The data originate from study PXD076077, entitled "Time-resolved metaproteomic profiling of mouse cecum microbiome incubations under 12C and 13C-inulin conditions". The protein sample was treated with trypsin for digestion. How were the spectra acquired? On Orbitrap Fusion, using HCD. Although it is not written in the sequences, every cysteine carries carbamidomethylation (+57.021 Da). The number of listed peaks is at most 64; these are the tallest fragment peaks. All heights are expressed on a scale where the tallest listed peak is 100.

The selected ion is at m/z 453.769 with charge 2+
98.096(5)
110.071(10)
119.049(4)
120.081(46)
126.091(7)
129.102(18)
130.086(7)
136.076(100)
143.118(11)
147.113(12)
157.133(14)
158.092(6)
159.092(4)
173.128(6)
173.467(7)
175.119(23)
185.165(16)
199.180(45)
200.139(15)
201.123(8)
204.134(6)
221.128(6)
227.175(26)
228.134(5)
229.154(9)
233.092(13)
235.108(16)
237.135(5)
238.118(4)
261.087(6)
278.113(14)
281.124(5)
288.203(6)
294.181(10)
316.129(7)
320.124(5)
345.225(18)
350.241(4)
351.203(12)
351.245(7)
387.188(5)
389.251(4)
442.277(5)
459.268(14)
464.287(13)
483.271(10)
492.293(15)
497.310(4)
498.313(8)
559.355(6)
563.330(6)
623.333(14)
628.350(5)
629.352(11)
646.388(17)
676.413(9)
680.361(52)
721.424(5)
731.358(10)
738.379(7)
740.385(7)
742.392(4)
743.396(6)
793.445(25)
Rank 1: ILSELGFK, high, 99%
Monoisotopic mass: 905.5222 Da | Matched intensity: 33% | Backbone bonds with an ion: 6 of 7 | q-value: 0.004 | Measured neutral mass: 905.523 Da
Annotation:
y_1 +K 147.113
y_2 +F 294.181
y_3 +G 351.203
y_4 +L 464.287
y_6 +SE 680.361
y_7 +L 793.445
b_2 +IL 227.175
y_1-18 129.102
y_1-17 130.086
a_2 199.180
int. SELG 387.188
immonium F 120.081